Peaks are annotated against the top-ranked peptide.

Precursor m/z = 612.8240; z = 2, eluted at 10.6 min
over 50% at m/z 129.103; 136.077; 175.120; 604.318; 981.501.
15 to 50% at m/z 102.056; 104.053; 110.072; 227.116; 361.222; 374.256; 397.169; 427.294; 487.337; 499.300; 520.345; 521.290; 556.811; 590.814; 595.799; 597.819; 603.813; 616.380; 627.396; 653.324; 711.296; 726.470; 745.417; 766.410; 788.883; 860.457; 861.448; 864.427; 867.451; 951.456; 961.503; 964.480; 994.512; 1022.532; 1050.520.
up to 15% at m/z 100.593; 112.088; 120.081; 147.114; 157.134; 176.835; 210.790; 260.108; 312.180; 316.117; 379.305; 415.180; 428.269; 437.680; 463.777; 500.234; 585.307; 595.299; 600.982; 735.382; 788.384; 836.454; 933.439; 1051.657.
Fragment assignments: 175.120 y1+, 361.222 y3+, 653.324 y5+, 766.410 y6+, 867.451 y7+, 981.501 y8+, 735.382 b6+, 864.427 b7+, 951.456 b8+, 1050.520 b9+, 964.480 y8-NH3+, 227.116 b2-NH3+, 933.439 b8-H2O+, 1022.532 a9+, 603.813 precursor-H2O++, 604.318 precursor-NH3++, 102.056 imm. E, 112.088 imm. R-NH3, 136.077 imm. Y
Ranking:
1. SRNTLYESVR (almost certain)
Molecular formula: C51H85N17O18
Precursor error: +6.2 ppm
Bonds covered: 8 of 9
Protein match: GCN5-related N-acetyltransferase = DSM 18033 (DEACI_0344, A0A8S0W9B5)
Stretches of unproven order: S1-R2
Looks chimeric with: MQHEANYTDEELAKR [z=3] - 260.108 b2+, 397.169 b3+, 487.337 y4+, 616.380 y5+, 745.417 y6+, 961.503 y8+

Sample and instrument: Organism: Acididesulfobacillus acetoxydans. The sample: strain: DSM 29876; material: cells; medium: anoxic basal medium with glycerol and yeast extract; time: mid-exponential phase; treatment: nitrate as electron acceptor (20 mM nitrate). Proteolysis: trypsin. The measurements used Orbitrap Exploris 480 as the mass spectrometer and HCD for fragmentation.